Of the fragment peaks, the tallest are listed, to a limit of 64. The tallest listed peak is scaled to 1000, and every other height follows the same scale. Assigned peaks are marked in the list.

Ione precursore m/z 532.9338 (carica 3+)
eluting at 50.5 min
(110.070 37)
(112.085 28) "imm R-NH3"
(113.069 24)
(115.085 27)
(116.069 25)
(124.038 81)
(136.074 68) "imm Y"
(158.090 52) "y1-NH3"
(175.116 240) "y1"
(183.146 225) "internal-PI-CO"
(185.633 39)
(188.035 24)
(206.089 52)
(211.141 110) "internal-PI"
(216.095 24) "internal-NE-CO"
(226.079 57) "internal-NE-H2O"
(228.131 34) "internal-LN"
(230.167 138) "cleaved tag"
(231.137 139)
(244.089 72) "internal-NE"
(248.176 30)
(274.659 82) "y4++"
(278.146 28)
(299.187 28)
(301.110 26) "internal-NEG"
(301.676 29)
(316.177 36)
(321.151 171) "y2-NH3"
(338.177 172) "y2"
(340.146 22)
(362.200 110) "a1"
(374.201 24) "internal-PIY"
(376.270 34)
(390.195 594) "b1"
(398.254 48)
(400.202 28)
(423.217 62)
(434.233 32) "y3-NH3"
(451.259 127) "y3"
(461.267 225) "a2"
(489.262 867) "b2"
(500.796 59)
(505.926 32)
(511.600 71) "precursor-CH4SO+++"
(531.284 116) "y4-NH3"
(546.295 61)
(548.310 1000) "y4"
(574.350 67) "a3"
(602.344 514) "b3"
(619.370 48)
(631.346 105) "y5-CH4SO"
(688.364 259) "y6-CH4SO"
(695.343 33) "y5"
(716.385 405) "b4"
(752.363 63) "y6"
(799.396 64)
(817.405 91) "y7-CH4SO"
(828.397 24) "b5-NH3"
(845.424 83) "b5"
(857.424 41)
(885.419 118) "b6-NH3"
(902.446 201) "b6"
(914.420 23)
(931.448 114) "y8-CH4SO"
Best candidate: (tmt)-C(cam)VLNEGM(ox)PIYR
Reliability: 0.99
Mods: a TMT 6/10/11-plex tag on the N-terminus, carbamidomethylation on C1 and oxidation on M7
Chemical formula: C66[13C]4H114N17[15N]O20S2
Intensity explained: 86%
Backbone bonds with an ion: 10 of 10
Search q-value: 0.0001
From protein: DnaJ homolog subfamily A member 1 (Dnaja1, P63037)
Protein's organism: Mus musculus
Order not shown by the fragments: none

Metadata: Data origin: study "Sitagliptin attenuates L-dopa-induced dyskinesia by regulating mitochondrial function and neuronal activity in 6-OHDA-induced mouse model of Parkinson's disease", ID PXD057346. The sample derives from Mus musculus. The sample: run type: fraction series; material: striatum; mixed conditions: vehicle + L-dopa and sitagliptin + L-dopa; fraction: fraction 01. The peptides result from digestion with trypsin. Acquisition details: instrument Orbitrap Exploris 240, fragmentation HCD.